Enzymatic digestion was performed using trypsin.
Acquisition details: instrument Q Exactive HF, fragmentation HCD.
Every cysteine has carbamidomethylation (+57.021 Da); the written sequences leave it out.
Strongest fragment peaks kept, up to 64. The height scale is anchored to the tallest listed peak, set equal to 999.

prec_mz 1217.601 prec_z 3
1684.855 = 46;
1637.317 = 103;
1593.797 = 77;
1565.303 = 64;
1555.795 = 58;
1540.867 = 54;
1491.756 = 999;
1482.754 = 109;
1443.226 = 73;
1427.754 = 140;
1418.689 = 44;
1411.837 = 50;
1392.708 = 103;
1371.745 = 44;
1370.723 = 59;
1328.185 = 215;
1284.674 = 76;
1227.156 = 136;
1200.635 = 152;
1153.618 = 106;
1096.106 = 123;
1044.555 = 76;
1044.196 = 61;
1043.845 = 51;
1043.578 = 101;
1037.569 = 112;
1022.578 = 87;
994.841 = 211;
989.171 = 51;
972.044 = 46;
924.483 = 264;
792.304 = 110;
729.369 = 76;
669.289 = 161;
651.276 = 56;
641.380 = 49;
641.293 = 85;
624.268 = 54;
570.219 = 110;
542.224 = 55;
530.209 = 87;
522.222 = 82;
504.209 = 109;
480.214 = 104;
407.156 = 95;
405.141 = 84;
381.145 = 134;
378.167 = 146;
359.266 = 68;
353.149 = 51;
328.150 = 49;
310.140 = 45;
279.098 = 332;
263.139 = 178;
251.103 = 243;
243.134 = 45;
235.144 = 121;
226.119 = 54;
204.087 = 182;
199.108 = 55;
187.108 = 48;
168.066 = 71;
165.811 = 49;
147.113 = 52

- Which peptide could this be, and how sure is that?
  DYVSGFPTESDFDFTTTTVELRVPEGTNSVLVK (0.99)

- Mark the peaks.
  147.113: y(1)
187.108: int. VS
199.108: int. PT
235.144: int. YV-CO
243.134: int. EL
251.103: a(2)
263.139: int. YV
279.098: b(2)
310.140: int. PTE-H2O
328.150: int. PTE
359.266: y(3)
378.167: b(3)
504.209: b(5)-H2O
522.222: b(5)
530.209: int. PTESD
641.293: a(6)
651.276: b(6)-H2O
669.289: b(6)
972.044: y(18)++
1022.578: y(19)++
1043.578: y(10)
1096.106: y(20)++
1153.618: y(21)++
1227.156: y(22)++
1284.674: y(23)++
1328.185: y(24)++
1392.708: y(25)++
1411.837: y(13)
1443.226: y(26)++
1482.754: y(27)-H2O++
1491.756: y(27)++
1540.867: y(14)
1565.303: y(28)++
1593.797: y(29)++
1637.317: y(30)++

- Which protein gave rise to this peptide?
  NADPH-dependent oxidoreductase 2-alkenal reductase (AER, Q39172), residues 12 to 44 (other genes whose proteins hold it: 1).

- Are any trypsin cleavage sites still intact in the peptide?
  Yes, 1: after R22.

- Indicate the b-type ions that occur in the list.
  b2, b3, b5 and b6.